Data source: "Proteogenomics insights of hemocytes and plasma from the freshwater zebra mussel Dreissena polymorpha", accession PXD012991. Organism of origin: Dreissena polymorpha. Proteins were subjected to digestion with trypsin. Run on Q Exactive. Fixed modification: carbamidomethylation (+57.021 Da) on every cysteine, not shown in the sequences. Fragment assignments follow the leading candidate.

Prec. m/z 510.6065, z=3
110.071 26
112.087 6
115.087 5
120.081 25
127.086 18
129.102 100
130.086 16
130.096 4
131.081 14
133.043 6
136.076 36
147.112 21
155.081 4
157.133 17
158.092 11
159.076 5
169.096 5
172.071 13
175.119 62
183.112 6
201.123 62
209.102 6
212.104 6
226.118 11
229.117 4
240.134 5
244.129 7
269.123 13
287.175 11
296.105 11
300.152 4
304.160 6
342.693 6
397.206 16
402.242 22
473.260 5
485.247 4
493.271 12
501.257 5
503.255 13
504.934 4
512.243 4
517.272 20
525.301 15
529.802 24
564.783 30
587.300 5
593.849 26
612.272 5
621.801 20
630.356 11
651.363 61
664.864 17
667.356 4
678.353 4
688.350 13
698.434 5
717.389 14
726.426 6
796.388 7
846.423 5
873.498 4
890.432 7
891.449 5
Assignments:
mz,ion
175.119,y1
402.242,y3
517.272,y4
630.356,y5
717.389,y6
846.423,y7
342.693,b5 2+
564.783,b9 2+
621.801,b10 2+
678.353,b11 2+
158.092,y1-NH3
127.086,b2-NH3 2+
667.356,b5-NH3
796.388,b6-NH3
504.934,precursor-NH3 3+
112.087,Imm-R-NH3
Potential peptides:
- LRREEESLDNIR	0.99
Modifications: none; Calculated mass: 1528.7958 Da; Explained intensity: 26%; Source protein: RNA helicase (DPMN_128977, A0A9D4H1T6); Position in protein: 310-321; Organism: Dreissena polymorpha; Neutral mass: 1528.798 Da